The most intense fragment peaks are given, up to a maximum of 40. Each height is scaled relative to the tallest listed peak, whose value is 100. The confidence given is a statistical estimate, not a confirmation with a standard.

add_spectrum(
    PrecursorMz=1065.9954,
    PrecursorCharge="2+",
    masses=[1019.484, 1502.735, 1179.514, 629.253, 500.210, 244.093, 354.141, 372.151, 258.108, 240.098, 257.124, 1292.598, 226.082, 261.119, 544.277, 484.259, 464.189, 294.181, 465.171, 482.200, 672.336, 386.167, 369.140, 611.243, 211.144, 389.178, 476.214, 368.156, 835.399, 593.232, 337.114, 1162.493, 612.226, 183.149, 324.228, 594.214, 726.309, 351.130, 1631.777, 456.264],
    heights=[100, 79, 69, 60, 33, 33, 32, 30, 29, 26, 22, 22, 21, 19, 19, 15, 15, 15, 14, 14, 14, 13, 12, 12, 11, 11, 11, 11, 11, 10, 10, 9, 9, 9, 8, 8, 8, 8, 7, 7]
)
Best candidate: S(fo)QQQEPLLC(cam)PSYQSYFK (uncertain, 50%); alternatively (fo)-SQQQEPLLC(cam)PSYQSYFK (outside chance, 35%)
Precursor neutral mass: 2129.976 Da
Fragment assignments (top candidate): 1019.484: y(8) | 1502.735: y(12) | 1179.514: y(9) | 629.253: b(5) | 500.210: b(4) | 244.093: b(2) | 354.141: b(3)-H2O | 372.151: b(3) | 258.108: int QE | 240.098: int QE-H2O | 257.124: int QQ | 1292.598: y(10) | 226.082: b(2)-H2O | 544.277: y(4) | 484.259: int PLLC(cam) | 294.181: y(2) | 482.200: b(4)-H2O | 672.336: y(5) | 386.167: int QQE | 611.243: b(5)-H2O | 211.144: int PL | 476.214: int PSYQ | 368.156: int QQE-H2O | 835.399: y(6) | 1162.493: y(9)-NH3 | 612.226: b(5)-NH3 | 183.149: int PL-CO | 324.228: int PLL | 726.309: b(6) | 1631.777: y(13)

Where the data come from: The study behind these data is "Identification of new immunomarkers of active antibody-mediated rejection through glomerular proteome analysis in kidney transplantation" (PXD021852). This one is from Homo sapiens. Glomeruli were laser-microdissected from formalin-fixed kidney allograft biopsies to characterise the glomerular proteome of active and chronic active antibody-mediated rejection compared with stable graft controls. Each biopsy was analysed in duplicate by label-free proteomics. Protein digestion was performed with trypsin. MS/MS acquired on Orbitrap Fusion Lumos.